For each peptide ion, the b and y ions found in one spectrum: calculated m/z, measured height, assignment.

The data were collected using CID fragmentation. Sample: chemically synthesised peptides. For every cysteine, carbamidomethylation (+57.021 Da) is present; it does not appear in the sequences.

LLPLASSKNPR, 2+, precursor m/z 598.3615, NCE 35
* {380.209, 2} y7²⁺
* {386.215, 3} y3
* {437.312, 1} b4
* {485.277, 100} y9²⁺
* {508.349, 2} b5
* {514.310, 1} y4
* {541.819, 3} y10²⁺
* {688.374, 5} y6
* {759.411, 6} y7
* {810.508, 1} b8
* {872.495, 1} y8
* {969.548, 7} y9

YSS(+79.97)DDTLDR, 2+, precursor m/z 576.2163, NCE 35
* {175.119, 19} y1
* {251.103, 59} b2
* {290.146, 46} y2
* {310.156, 1} y5²⁺
* {367.669, 2} y6²⁺
* {403.230, 53} y3
* {418.101, 17} b3
* {451.169, 3} y7²⁺
* {494.685, 22} y8²⁺
* {504.278, 91} y4
* {533.128, 27} b4
* {619.305, 61} y5
* {648.155, 29} b5
* {734.332, 53} y6
* {749.203, 6} b6
* {862.287, 6} b7
* {901.330, 100} y7
* {977.314, 13} b8
* {988.362, 37} y8

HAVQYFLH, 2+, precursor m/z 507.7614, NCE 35
* {156.077, 32} y1
* {209.103, 48} b2
* {218.619, 4} b4²⁺
* {269.161, 18} y2
* {290.150, 20} y4²⁺
* {308.172, 14} b3
* {373.685, 5} b6²⁺
* {416.229, 9} y3
* {430.227, 4} b7²⁺
* {436.230, 21} b4
* {439.232, 9} y7²⁺
* {579.293, 11} y4
* {599.294, 11} b5
* {707.351, 16} y5
* {746.362, 27} b6
* {806.420, 71} y6
* {859.446, 100} b7
* {877.457, 46} y7

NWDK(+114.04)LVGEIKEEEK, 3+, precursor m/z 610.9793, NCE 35
* {276.155, 20} y2
* {301.130, 11} b2
* {331.671, 3} y5²⁺
* {388.213, 20} y6²⁺
* {405.198, 3} y3
* {416.156, 4} b3
* {452.735, 3} y7²⁺
* {464.238, 1} b7²⁺
* {481.245, 37} y8²⁺
* {528.759, 1} b8²⁺
* {530.780, 20} y9²⁺
* {534.241, 7} y4
* {585.301, 9} b9²⁺
* {587.322, 23} y10²⁺
* {658.294, 3} b4
* {662.336, 10} y5
* {708.391, 43} y11²⁺
* {713.870, 6} b11²⁺
* {765.904, 100} y12²⁺
* {771.378, 9} b5
* {775.420, 6} y6
* {778.391, 20} b12²⁺
* {842.912, 6} b13²⁺
* {858.944, 19} y13²⁺
* {870.447, 7} b6
* {904.462, 1} y7
* {927.468, 1} b7
* {961.484, 16} y8
* {1056.511, 4} b8
* {1060.552, 3} y9
* {1169.595, 1} b9
* {1173.636, 1} y10

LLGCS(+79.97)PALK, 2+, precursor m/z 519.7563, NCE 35
* {227.175, 22} b2
* {260.197, 2} y2
* {284.197, 3} b3
* {406.672, 7} y7²⁺
* {428.287, 10} y4
* {444.228, 2} b4
* {463.214, 16} y8²⁺
* {595.285, 6} y5
* {755.316, 4} y6
* {779.316, 1} b7
* {812.337, 100} y7
* {892.400, 3} b8
* {925.421, 5} y8

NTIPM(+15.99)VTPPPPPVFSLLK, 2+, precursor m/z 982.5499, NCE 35
* {596.360, 2} y11²⁺
* {672.339, 3} b6
* {773.386, 11} b7
* {803.503, 2} y7
* {818.463, 100} y15²⁺
* {875.005, 4} y16²⁺
* {900.555, 2} y8
* {997.608, 2} y9
* {1094.661, 4} y10
* {1191.714, 76} y11
* {1292.761, 16} y12
* {1391.830, 3} y13
* {1635.918, 3} y15

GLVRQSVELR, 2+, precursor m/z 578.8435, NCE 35
* {175.119, 5} y1
* {270.181, 2} b3
* {288.203, 59} y2
* {417.246, 3} y3
* {426.282, 5} b4
* {444.257, 1} y7²⁺
* {493.791, 2} y8²⁺
* {516.314, 2} y4
* {550.333, 1} y9²⁺
* {554.341, 2} b5
* {603.346, 6} y5
* {641.373, 2} b6
* {731.405, 11} y6
* {740.441, 7} b7
* {869.484, 100} b8
* {982.568, 13} b9

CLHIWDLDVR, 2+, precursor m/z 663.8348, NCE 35
* {274.187, 70} y2
* {389.214, 2} y3
* {411.181, 21} b3
* {502.298, 19} y4
* {524.265, 19} b4
* {527.277, 53} y8²⁺
* {583.819, 2} y9²⁺
* {617.325, 10} y5
* {710.344, 5} b5
* {803.405, 46} y6
* {825.371, 21} b6
* {916.489, 25} y7
* {938.455, 6} b7
* {1053.548, 100} y8
* {1152.551, 2} b9

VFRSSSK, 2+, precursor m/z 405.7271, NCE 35
* {147.113, 27} y1
* {204.608, 3} y4²⁺
* {234.145, 13} y2
* {245.642, 3} b4²⁺
* {247.144, 11} b2
* {282.659, 4} y5²⁺
* {289.158, 3} b5²⁺
* {321.177, 5} y3
* {332.674, 6} b6²⁺
* {356.193, 48} y6²⁺
* {490.277, 9} b4
* {564.310, 40} y5
* {577.309, 30} b5
* {664.341, 100} b6
* {711.378, 28} y6

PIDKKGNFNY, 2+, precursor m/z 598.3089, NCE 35
* {182.081, 2} y1
* {211.144, 16} b2
* {296.124, 11} y2
* {326.171, 40} b3
* {377.216, 1} b7²⁺
* {435.727, 5} y7²⁺
* {443.193, 8} y3
* {450.751, 12} b8²⁺
* {454.266, 15} b4
* {493.241, 23} y8²⁺
* {507.772, 94} b9²⁺
* {549.783, 33} y9²⁺
* {582.361, 18} b5
* {614.257, 3} y5
* {639.382, 5} b6
* {742.352, 27} y6
* {753.425, 14} b7
* {870.447, 53} y7
* {900.494, 40} b8
* {985.474, 100} y8
* {1014.537, 1} b9
* {1098.558, 7} y9